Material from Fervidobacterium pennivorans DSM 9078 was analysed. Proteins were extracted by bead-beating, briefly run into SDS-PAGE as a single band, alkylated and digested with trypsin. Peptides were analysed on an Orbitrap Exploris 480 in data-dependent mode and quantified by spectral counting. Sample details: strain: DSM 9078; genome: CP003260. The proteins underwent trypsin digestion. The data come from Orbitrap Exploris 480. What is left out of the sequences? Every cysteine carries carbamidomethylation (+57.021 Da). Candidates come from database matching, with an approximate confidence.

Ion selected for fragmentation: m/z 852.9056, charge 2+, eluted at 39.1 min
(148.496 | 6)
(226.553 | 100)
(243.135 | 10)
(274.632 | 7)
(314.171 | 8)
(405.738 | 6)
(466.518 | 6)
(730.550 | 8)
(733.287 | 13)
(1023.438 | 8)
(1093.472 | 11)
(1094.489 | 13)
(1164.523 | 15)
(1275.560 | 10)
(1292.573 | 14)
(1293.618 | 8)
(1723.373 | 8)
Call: ELAVQAASDTNTDVDR - probable
PTMs: none; Elemental formula: C68H113N21O30; Calculated mass: 1703.7962 Da; Precursor mass error: +0.2 ppm; Matched intensity: 27%; Bonds covered: 5 of 15; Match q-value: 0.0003; Species: Fervidobacterium pennivorans; Order taken from the database: E1-L2, A7-R16
Ion assignments: y11 (1164.523); y12 (1292.573); y10 (1093.472); y12-NH3 (1275.560); b2 (243.135); b3 (314.171)